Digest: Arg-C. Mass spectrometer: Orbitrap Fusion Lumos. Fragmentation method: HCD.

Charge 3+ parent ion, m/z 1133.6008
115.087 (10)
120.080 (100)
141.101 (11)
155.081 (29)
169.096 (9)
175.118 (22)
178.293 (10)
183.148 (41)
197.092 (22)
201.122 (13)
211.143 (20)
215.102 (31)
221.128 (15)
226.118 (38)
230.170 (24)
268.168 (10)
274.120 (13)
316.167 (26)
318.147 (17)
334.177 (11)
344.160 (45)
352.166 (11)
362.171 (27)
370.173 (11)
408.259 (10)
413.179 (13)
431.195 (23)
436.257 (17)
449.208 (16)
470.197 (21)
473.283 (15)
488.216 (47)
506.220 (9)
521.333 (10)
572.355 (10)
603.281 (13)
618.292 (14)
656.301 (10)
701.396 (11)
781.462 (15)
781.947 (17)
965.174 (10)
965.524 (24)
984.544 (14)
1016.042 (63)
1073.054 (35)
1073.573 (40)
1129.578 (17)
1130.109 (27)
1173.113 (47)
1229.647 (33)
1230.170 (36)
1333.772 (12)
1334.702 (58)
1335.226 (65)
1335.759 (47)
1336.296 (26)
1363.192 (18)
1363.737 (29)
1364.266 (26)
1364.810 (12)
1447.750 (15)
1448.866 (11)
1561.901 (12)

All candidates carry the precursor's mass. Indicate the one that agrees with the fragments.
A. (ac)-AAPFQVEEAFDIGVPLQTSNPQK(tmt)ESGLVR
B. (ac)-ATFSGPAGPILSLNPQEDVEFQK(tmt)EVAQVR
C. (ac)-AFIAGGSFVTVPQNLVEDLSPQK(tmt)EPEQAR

B, i.e. (ac)-ATFSGPAGPILSLNPQEDVEFQK(tmt)EVAQVR. Ion matches (b and y): 1 for A, 16 for B and 2 for C.

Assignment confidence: 99%
Assigned peaks:
120.080	Imm-F
141.101	int PA-CO
155.081	int GP
169.096	int PA
175.118	y1
183.148	int PI-CO
197.092	b2-H2O
201.122	int LS
211.143	int PI
215.102	b2
226.118	int PQ
230.170	cleaved tag
334.177	a3
344.160	b3-H2O
362.171	b3
431.195	b4-H2O
436.257	int PAGPI
449.208	b4
473.283	y4
488.216	b5-H2O
506.220	b5
572.355	y5
603.281	b6
656.301	b7-H2O
701.396	y6
781.462	y11²⁺
1016.042	y15²⁺
1073.054	y16²⁺
1173.113	y18²⁺
1229.647	y19²⁺
1333.772	y9
1447.750	b15-H2O
1561.901	y11